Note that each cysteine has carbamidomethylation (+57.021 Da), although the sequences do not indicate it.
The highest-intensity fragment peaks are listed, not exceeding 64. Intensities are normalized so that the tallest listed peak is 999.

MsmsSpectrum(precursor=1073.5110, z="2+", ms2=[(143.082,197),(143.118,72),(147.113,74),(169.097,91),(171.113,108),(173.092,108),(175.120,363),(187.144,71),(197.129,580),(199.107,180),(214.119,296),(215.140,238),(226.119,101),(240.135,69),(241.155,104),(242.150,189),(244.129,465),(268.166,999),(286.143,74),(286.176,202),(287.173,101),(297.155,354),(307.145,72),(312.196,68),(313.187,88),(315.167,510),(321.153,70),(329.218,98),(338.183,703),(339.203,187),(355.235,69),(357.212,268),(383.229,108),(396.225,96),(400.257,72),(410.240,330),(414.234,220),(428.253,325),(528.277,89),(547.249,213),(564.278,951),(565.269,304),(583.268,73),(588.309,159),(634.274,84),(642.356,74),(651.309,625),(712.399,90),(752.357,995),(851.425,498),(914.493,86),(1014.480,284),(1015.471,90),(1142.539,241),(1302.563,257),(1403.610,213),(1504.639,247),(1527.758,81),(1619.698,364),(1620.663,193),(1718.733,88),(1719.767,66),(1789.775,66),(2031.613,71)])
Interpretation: LTAAAVDTTCQYVTSPEYR
Match probability: 0.99
Mods: only the fixed ones; Formula: C92H144N24O33S; Calculated mass: 2145.0048 Da; Mass error: +1.2 ppm; Share of listed intensity explained: 78%; Bond coverage: 16 of 18; From protein: Uncharacterized protein (NCU08922, Q1K668); Protein's organism: Neurospora crassa; Precursor neutral mass: 2145.007 Da; Residues the ladder does not order: L1-T2, P16-E17
Peaks accounted for:
268.166,b3-18
752.357,y6
564.278,y4
338.183,y2
651.309,y5
197.129,b2-18
315.167,internal TAAA
851.425,y7
244.129,internal TAA
1619.698,y13
175.120,y1
410.240,b5-18
428.253,b5
214.119,internal AAA
1014.480,y8
357.212,b4
1302.563,y10
1142.539,y9
215.140,b2
547.249,y4-17
1403.610,y11
286.176,b3
143.082,internal AA
242.150,internal AAV
339.203,b4-18
171.113,internal AV
173.092,internal TA
226.119,internal TAA-18
329.218,a4
313.187,internal AAAV
634.274,y5-17
642.356,b7
143.118,internal AV-28
400.257,a5
187.144,a2
321.153,y2-17
1789.775,y15

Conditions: The sample was prepared from Neurospora crassa. Experimental condition: strain: FGSC 2489; genotype: wild type; medium: Vogel's salts, pre-grown on 2% sucrose; treatment: D-galacturonic acid + L-rhamnose; dose: 1 mM each; time: 2 minute. Proteins were subjected to digestion with trypsin. Recorded on Q Exactive.